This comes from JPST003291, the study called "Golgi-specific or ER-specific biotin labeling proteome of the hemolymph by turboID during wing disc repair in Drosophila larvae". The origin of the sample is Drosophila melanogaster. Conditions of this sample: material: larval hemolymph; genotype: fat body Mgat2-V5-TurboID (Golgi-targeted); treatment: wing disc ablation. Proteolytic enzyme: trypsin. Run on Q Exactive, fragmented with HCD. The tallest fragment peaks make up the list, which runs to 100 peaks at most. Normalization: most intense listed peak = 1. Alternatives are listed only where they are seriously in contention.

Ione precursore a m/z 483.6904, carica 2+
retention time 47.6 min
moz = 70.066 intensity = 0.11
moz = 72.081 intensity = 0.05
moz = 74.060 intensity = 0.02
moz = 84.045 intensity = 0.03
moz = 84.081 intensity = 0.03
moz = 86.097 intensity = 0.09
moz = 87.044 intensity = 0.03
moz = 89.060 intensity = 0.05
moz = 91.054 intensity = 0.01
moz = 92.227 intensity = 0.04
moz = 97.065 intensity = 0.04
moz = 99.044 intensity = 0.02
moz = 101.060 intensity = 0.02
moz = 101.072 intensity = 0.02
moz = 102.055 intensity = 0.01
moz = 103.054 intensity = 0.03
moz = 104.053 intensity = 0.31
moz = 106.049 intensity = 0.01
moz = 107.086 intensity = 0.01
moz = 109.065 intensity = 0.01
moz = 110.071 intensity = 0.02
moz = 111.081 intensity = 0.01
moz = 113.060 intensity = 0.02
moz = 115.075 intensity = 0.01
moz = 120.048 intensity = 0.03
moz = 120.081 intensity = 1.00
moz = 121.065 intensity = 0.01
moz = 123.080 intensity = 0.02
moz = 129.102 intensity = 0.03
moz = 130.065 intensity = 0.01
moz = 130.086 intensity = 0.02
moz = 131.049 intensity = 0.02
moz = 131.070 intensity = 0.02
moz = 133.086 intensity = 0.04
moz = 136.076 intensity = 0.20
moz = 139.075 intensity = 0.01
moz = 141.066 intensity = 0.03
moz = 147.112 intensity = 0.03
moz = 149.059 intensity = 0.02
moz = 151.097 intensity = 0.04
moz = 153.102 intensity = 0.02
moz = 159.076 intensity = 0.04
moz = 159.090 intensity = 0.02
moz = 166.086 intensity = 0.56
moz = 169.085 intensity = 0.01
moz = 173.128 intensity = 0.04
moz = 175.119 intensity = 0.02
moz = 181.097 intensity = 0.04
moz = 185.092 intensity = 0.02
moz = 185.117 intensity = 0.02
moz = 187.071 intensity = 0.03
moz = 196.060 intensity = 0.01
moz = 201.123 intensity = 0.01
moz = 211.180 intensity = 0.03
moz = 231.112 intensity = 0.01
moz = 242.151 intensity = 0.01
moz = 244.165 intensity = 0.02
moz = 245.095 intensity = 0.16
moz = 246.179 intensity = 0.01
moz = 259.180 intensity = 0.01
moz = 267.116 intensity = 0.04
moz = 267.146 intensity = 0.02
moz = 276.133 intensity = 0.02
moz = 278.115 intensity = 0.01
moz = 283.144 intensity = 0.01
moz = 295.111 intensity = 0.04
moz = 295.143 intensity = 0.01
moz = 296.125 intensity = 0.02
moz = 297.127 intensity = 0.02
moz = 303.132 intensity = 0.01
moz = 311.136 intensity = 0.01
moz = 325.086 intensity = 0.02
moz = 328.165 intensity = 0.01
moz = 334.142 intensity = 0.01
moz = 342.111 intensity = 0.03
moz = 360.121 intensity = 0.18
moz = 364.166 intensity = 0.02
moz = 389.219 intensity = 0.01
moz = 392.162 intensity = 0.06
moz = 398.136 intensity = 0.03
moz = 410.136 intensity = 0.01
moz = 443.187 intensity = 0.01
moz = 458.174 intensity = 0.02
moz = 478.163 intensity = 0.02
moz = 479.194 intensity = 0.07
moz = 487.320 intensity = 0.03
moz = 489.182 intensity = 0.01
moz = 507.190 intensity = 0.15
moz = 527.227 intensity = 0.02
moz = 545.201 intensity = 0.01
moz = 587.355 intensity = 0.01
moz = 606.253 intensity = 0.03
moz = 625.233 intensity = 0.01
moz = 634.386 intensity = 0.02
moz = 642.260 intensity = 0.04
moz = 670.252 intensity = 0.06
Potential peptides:
1. DPM[Oxidation]FYMF, high, 90%
Modified residues: oxidation on M3 | Formula: C46H59N7O12S2 | Calculated mass: 965.3663 Da | Share of listed intensity explained: 67% | Bonds covered: 4 of 6 | Protein's organism: Drosophila melanogaster | Observed mass: 965.366 Da
Annotated peaks:
ion	m/z
imm P	70.066
imm M	104.053
imm F	120.081
imm Y	136.076
y1	166.086
a2	185.092
int. PM[Oxidation]	245.095
int. M[Oxidation]F-CO	267.116
int. FY-CO	283.144
int. M[Oxidation]F	295.111
b3-CH4SO	296.125
y2	297.127
int. FY	311.136
b3-H2O	342.111
b3	360.121
int. PM[Oxidation]F	392.162
int. M[Oxidation]FY	458.174
a4	479.194
b4-H2O	489.182
b4	507.190
b5-CH4SO	606.253
a5	642.260
b5	670.252